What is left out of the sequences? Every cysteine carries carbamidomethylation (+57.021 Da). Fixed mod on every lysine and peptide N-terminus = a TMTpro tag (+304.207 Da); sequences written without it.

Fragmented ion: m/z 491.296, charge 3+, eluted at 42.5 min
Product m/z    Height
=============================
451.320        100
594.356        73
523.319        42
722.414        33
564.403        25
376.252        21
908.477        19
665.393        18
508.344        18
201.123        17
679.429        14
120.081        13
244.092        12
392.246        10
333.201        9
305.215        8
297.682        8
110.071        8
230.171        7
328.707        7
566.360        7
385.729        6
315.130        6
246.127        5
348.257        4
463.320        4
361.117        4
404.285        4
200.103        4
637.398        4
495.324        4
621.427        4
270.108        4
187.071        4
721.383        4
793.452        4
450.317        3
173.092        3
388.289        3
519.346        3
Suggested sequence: AFAAGADIK - very strong
Modified residues: only the fixed ones; Formula: C55[13C]14H112N12[15N]4O18; Theoretical neutral mass: 1470.8692 Da; Cleavages seen: 8 of 8; Species: Homo sapiens; Observed mass: 1470.866 Da
Identified fragments: 451.320 (y1); 594.356 (b3); 523.319 (b2); 722.414 (b5); 564.403 (y2); 376.252 (b1); 908.477 (b7); 665.393 (b4); 679.429 (y3); 120.081 (immonium F); 244.092 (int(GAD)); 305.215 (intact tag); 566.360 (a3); 315.130 (int(AGAD)); 348.257 (a1); 200.103 (int(AAG)); 637.398 (a4); 495.324 (a2); 187.071 (int(AD)); 793.452 (b6)

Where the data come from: Organism(s): Homo sapiens. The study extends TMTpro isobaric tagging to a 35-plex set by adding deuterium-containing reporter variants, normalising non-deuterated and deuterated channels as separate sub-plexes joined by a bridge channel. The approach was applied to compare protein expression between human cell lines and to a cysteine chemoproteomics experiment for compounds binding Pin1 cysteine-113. Digestion protease: trypsin. These are HCD spectra.